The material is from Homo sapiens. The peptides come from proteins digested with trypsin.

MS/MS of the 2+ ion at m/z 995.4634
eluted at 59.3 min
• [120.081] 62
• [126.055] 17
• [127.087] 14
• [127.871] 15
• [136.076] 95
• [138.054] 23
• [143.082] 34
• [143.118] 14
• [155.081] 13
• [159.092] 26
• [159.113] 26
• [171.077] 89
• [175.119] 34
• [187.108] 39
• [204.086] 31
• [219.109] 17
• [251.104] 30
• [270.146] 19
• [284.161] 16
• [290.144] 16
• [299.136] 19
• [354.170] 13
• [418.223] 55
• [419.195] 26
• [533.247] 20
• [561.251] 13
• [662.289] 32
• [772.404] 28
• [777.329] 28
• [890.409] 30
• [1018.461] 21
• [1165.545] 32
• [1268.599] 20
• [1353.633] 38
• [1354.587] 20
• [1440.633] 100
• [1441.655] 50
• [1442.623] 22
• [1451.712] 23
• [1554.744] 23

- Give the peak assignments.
  175.119	y1 +R
418.223	y3 +GW
533.247	y4 +D
662.289	y5 +E
777.329	y6 +D
890.409	y7 +I
1018.461	y8 +Q
1165.545	y9 +F
1353.633	y11 +ST
1440.633	y12 +S
187.108	b2 +SV
419.195	b4-H2O
159.113	a2
251.104	int YS
120.081	imm. F
136.076	imm. Y
159.092	imm. W

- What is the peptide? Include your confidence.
  SVYSISSTFQIDEDGWR, very high

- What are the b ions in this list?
  b2.

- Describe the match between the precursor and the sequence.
  From the calculated m/z, 995.4631, an error of +0.3 ppm follows.

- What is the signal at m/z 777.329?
  The signal at m/z 777.329 corresponds to y6, namely the last 6 residues (DEDGWR), charge 1+.